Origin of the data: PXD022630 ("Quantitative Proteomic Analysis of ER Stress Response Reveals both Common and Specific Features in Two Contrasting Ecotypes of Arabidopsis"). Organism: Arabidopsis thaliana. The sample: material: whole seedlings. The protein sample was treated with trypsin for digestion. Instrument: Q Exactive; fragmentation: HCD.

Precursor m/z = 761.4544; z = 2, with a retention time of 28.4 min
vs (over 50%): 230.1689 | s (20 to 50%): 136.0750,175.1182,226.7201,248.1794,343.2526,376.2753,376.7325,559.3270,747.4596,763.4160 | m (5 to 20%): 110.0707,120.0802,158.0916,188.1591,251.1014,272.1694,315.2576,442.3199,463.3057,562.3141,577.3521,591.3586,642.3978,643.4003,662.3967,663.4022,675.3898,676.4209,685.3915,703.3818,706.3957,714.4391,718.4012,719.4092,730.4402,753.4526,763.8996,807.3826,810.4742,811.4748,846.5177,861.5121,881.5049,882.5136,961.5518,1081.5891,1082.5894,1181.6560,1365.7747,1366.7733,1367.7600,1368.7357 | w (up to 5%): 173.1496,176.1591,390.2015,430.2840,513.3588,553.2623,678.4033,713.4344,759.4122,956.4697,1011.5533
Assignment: [TMT6plex]-IVAEAFASQK[TMT6plex] (secure, 99%)
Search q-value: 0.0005
Residues whose order the peaks leave open: S8-Q9
Fragment ions: 120.0802 -> F immonium | 230.1689 -> intact tag | 315.2576 -> a1 | 343.2526 -> b1 | 376.2753 -> y1 | 442.3199 -> b2 | 513.3588 -> b3 | 591.3586 -> y3 | 642.3978 -> b4 | 662.3967 -> y4 | 713.4344 -> b5